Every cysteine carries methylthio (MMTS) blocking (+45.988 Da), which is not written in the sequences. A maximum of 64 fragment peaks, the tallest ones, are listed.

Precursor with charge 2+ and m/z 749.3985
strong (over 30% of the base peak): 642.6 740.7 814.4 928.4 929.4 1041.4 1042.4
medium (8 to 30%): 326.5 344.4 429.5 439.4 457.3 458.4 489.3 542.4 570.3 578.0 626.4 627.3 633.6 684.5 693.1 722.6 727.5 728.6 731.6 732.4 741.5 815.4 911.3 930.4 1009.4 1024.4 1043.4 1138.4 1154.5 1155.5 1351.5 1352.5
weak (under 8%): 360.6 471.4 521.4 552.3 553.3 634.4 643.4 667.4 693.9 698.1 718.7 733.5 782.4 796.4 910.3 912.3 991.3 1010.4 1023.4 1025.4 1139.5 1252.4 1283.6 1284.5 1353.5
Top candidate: LTEIINSTHENVK 99%
Modified residues: none; Molecular formula: C64H108N18O23; Calculated mass: 1496.7835 Da; Matched intensity: 81%; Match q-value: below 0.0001; Protein: Glycerol-3-phosphate dehydrogenase [NAD(+)] (A0A7S5HG16); Protein positions: 52-64; Neutral mass: 1496.782 Da
Identified fragments:
- b3, 344.4
- b4-H2O, 439.4
- b4, 457.3
- b4 isotope, 458.4
- y4-H2O, 471.4
- y4, 489.3
- y9 2+, 521.4
- a5, 542.4
- b5-H2O, 552.3
- b5, 570.3
- y10 2+, 578.0
- y5, 626.4
- y5 isotope, 627.3
- y11-H2O 2+, 633.6
- y11 2+, 642.6
- b6-NH3, 667.4
- b6, 684.5
- y12 2+, 693.1
- y6, 727.5
- y6 isotope, 728.6
- parent-H2O 2+, 740.7
- y7-H2O, 796.4
- y7, 814.4
- y7 isotope, 815.4
- y8-H2O, 910.3
- y8-NH3, 911.3
- y8-NH3 isotope, 912.3
- y8, 928.4
- y8 isotope, 929.4
- b9, 1009.4
- b9 isotope, 1010.4
- y9, 1041.4
- y9 isotope, 1042.4
- b10, 1138.4
- b10 isotope, 1139.5
- y10, 1154.5
- y10 isotope, 1155.5
- b11, 1252.4
- y11, 1283.6
- y11 isotope, 1284.5
- b12, 1351.5
- b12 isotope, 1352.5

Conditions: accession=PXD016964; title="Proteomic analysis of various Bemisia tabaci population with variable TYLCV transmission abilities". The sample under study is from Bemisia tabaci. Sample conditions: material: whole adult insects; medium: cotton seedlings. Enzyme used for proteolysis: trypsin. The data come from LTQ Orbitrap Velos. Fragment tolerance: 0.5 m/z.